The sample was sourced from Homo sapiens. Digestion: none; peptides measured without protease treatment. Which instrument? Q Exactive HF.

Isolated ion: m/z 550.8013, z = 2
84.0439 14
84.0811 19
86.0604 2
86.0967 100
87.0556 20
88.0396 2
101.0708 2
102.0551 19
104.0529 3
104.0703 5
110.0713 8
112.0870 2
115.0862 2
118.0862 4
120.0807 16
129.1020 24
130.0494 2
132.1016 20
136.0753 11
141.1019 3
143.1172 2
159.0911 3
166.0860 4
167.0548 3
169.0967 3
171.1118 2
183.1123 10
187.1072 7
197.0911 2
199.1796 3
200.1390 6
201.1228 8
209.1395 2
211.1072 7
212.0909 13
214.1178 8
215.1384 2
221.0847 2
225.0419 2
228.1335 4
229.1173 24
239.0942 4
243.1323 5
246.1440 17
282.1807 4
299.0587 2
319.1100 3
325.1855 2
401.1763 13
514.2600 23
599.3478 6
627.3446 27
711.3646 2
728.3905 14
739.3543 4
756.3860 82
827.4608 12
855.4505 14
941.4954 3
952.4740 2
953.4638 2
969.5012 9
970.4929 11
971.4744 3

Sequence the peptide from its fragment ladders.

Precursor: m/z 550.8013; charge: 2+; neutral mass: 1099.588 Da.

With a proton (1.007) as the starting point, the b ladder from the N-terminus reads:
b(n) 401.1763: +400.1690 = residues left unassigned
b(n) 514.2600: +113.0837 = L/I
b(n) 627.3446: +113.0846 = L/I
b(n) 756.3860: +129.0414 = E
b(n) 855.4505: +99.0645 = V
b(n) 969.5012: +114.0507 = N
Gap from the last b ion to MH+ - H2O: 113.08 = L/I

Combined: [400.1690 Da]LLEVNL. These steps give only the mass of each gap. Each L may be isoleucine.

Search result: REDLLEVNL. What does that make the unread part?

Gap 400.1690 -> RED (400.171)
Whole peptide: calculated 1099.587 Da, measured 1099.588.

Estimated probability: 99%
Explained peaks:
86.0967 immonium L/I
756.3860 b6+
627.3446 b5+
229.1173 y2-NH3+
514.2600 b4+
87.0556 immonium N
132.1016 y1+
102.0551 immonium E
246.1440 y2+
855.4505 b7+
84.0439 immonium E-H2O
728.3905 a6+
401.1763 b3+
827.4608 a7+
969.5012 b8+
214.1178 VN internal
599.3478 a5+
243.1323 LE internal
228.1335 y2-H2O+
739.3543 b6-NH3+
941.4954 a8+
88.0396 immonium D
952.4740 b8-NH3+
112.0870 immonium R-NH3
215.1384 LE-CO internal